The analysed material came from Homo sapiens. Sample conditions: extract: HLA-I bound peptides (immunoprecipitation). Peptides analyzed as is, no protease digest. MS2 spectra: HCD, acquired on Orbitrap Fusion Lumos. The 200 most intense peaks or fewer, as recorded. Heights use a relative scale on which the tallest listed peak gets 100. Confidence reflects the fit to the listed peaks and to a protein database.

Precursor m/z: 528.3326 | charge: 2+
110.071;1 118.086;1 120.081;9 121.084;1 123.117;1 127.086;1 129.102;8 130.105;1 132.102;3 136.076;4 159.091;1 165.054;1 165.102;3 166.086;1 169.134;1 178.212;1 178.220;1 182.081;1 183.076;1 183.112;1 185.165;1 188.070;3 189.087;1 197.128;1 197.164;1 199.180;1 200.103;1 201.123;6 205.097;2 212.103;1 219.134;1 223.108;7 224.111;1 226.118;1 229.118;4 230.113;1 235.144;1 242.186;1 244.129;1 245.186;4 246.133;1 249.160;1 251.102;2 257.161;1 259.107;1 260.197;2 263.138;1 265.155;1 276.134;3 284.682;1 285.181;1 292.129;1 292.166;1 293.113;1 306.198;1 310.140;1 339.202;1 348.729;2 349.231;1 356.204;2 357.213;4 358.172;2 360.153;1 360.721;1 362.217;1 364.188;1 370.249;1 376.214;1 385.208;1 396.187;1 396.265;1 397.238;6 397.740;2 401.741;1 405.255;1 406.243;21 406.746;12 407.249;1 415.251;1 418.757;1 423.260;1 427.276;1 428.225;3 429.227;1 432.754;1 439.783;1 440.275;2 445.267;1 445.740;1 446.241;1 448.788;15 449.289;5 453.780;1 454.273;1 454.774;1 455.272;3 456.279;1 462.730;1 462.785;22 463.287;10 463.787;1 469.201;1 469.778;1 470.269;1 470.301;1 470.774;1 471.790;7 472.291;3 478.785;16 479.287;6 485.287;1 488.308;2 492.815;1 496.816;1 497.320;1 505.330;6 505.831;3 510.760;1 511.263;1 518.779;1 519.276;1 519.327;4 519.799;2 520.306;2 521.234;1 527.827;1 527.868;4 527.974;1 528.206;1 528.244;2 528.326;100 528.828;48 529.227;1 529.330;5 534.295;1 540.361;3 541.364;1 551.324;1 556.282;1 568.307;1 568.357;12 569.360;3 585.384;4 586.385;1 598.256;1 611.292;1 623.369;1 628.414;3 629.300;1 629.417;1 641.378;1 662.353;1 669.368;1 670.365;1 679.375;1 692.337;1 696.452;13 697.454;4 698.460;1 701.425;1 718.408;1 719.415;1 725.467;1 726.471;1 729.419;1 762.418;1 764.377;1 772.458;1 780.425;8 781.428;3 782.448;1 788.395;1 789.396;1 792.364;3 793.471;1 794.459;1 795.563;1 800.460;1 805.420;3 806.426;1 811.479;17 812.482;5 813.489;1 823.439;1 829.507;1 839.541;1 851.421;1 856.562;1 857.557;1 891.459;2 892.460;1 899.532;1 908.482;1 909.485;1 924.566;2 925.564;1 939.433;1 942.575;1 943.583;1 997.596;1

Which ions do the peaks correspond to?
  462.785 b8(2+)
  406.243 b7(2+)
  811.479 b7
  696.452 b6
  406.746 b7(2+) 13C
  568.357 b5
  463.287 b8(2+) 13C
  397.238 b7-H2O(2+)
  201.123 internal DL-CO
  812.482 b7 13C
  245.186 y2
  229.118 internal DL
  357.213 internal IKD
  697.454 b6 13C
  519.327 parent-H2O(2+)
  569.360 b5 13C
  132.102 y1
  540.361 a5
  455.272 b4
  488.308 y4
  924.566 b8
  348.729 b6(2+)
  397.740 b7-H2O(2+) 13C
  356.204 b3
  793.471 b7-H2O
  925.564 b8 13C
  551.324 b5-NH3
  794.459 b7-NH3
  856.562 y7
  200.103 b2
  454.273 b8-NH3(2+)
  244.129 internal KD
  242.186 internal IK
  463.787 b8(2+) 13C2
  407.249 b7(2+) 13C2
  219.134 b4-H2O(2+)
  813.489 b7 13C2
  349.231 b6(2+) 13C
  454.774 b8-NH3(2+) 13C
  470.301 y4-H2O
  183.076 b2-NH3
  427.276 a4
  541.364 a5 13C
  453.780 b8-H2O(2+)
  284.682 b5(2+)
  839.541 y7-NH3
  492.815 y8(2+)
  456.279 internal VIKD
  698.460 b6 13C2
  285.181 b5(2+) 13C
  497.320 internal QRVI

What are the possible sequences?
AQRVIKDLI
Chance of being right: 99%
Close rivals: none
Apparently also in the isolation window: FQTQQYKL/2 at m/z 528.28, with y2 260.197, b2 276.134, y3 423.260, y5 679.375, y6 780.425, y7 908.482